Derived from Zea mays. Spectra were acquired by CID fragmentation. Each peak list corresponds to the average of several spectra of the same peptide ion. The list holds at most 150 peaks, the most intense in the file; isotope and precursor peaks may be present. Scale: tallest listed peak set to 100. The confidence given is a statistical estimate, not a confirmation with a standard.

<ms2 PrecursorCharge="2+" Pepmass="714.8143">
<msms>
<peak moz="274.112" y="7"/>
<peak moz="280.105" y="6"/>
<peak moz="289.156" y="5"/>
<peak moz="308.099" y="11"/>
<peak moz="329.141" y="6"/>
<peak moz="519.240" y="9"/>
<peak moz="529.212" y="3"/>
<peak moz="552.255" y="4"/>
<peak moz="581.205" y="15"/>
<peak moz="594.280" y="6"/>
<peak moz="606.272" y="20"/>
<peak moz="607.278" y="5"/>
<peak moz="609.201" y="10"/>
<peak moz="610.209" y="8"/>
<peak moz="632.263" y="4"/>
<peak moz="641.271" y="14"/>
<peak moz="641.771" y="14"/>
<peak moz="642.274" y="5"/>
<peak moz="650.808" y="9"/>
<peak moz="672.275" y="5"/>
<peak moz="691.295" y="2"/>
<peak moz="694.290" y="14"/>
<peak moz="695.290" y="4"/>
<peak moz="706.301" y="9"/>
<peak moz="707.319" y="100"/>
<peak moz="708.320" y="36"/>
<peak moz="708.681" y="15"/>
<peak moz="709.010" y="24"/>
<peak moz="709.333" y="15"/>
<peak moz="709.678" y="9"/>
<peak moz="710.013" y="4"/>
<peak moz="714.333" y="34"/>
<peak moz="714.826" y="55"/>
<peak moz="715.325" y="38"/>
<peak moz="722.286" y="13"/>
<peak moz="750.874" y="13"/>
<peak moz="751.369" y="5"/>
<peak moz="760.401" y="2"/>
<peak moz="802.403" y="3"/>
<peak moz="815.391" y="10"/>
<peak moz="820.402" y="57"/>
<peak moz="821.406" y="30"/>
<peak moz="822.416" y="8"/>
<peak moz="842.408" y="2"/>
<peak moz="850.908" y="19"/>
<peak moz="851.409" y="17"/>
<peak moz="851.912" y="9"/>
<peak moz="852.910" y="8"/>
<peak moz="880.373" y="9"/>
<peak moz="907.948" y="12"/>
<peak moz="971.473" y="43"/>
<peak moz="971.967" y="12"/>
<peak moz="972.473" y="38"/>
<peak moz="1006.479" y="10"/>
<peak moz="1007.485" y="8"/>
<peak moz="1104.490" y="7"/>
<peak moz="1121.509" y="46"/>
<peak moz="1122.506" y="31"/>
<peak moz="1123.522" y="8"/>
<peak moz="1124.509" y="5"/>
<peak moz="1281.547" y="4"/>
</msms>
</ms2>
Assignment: FC[+57.0215]N[+0.9840]WITSTENR
Chance of being right: 99%
Modified residues: carbamidomethylation on C2 and deamidation on N3
Intensity explained: 56%
From protein: Photosystem II protein D1 (psbA, P48183)
Location: 17-27
Peak assignments: 280.105 a2; 289.156 y2; 308.099 b2; 519.240 y4; 552.255 y9-H2O 2+; 581.205 a4; 606.272 y5; 607.278 y5 13C; 609.201 b4; 610.209 b4 13C; 632.263 y10-H2O 2+; 641.271 y10 2+; 641.771 y10 2+ 13C; 642.274 y10 2+ 13C2; 694.290 a5; 695.290 a5 13C; 707.319 y6; 708.320 y6 13C; 709.333 y6 13C2; 722.286 b5; 802.403 y7-H2O; 820.402 y7; 821.406 y7 13C; 822.416 y7 13C2; 1006.479 y8; 1007.485 y8 13C; 1104.490 y9-NH3; 1121.509 y9; 1122.506 y9 13C; 1123.522 y9 13C2; 1124.509 y9 13C3; 1281.547 y10